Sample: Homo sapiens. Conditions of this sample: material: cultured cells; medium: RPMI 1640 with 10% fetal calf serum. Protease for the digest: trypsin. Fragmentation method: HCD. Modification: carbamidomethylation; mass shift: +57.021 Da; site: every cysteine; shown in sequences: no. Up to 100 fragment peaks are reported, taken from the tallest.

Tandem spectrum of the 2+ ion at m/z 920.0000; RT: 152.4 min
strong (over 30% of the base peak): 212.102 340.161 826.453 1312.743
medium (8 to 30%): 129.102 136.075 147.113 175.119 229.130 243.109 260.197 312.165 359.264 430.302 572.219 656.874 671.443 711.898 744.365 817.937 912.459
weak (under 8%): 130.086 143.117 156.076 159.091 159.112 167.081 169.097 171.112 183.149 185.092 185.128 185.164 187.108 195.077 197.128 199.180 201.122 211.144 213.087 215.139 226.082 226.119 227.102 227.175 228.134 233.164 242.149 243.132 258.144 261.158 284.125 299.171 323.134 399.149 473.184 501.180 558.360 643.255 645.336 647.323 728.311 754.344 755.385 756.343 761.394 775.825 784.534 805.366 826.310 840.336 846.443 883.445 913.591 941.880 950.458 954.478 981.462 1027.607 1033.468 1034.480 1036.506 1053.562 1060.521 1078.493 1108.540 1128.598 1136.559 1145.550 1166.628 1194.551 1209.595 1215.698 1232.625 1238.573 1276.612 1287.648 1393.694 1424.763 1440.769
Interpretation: SVPNQPSTNEILQAVLK at M+1 (0.85); another sequence or form (0.15)
Modifications: none
Cleavages seen: 11 of 16
Protein's organism: Homo sapiens
Residues whose order the peaks leave open: S1-V2, P3-Q5, S7-T8, N9-E10
Fragment assignments: y1-H2O (129.102); y1-NH3 (130.086); y1 (147.113); a2 (159.112); b2-H2O (169.097); b2 (187.108); y2 (260.197); QAV internal (299.171); PNQ internal (340.161); y3 (359.264); y4 (430.302); y5 (558.360); y12++ (656.874); y6 (671.443); y13-H2O++ (711.898); y7 (784.534); y15-NH3++ (817.937); y15++ (826.453); y9 (1027.607); y11 (1215.698); y12 (1312.743)